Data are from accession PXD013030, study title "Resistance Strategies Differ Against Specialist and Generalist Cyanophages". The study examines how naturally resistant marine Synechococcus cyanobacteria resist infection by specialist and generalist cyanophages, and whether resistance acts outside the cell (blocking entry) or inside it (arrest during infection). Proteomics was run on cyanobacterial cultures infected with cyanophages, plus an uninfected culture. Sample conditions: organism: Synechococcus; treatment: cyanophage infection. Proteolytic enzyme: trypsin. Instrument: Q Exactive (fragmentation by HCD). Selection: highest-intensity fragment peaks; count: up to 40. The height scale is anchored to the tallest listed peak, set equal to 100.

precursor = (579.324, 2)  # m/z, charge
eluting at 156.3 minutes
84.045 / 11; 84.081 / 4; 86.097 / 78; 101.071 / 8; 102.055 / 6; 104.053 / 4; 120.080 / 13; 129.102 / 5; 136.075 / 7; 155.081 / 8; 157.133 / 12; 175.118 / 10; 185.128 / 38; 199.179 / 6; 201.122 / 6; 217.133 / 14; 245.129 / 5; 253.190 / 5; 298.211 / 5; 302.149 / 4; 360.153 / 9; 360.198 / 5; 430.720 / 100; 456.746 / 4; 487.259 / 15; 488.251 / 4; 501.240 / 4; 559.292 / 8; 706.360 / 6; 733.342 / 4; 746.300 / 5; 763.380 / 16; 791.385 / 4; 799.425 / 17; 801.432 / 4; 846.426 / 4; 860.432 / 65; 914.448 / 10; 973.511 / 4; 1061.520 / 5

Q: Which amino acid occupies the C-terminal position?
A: R (arginine).

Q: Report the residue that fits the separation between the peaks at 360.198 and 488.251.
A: The step is 128.053; glutamine (Q) has residue mass 128.059 and matches it.

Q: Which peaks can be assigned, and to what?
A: 430.720 is y8^2+, 86.097 is imm(L/I), 860.432 is y8, 185.128 is b2, 763.380 is y7, 487.259 is y9^2+, 120.080 is imm(F), 157.133 is a2, 84.045 is imm(Q-NH3), 175.118 is y1, 101.071 is imm(Q), 559.292 is y5, 155.081 is internal-PG, 706.360 is y6, 360.198 is y3, 298.211 is b3, 488.251 is y4, 973.511 is y9, 501.240 is internal-PGFAQ, 302.149 is internal-PGF

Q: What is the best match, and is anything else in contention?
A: LALPGFAQGQR
Assignment confidence: 99%
Alternatives: none close

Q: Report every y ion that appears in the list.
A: y1, y3, y4, y5, y6, y7, y8 and y9.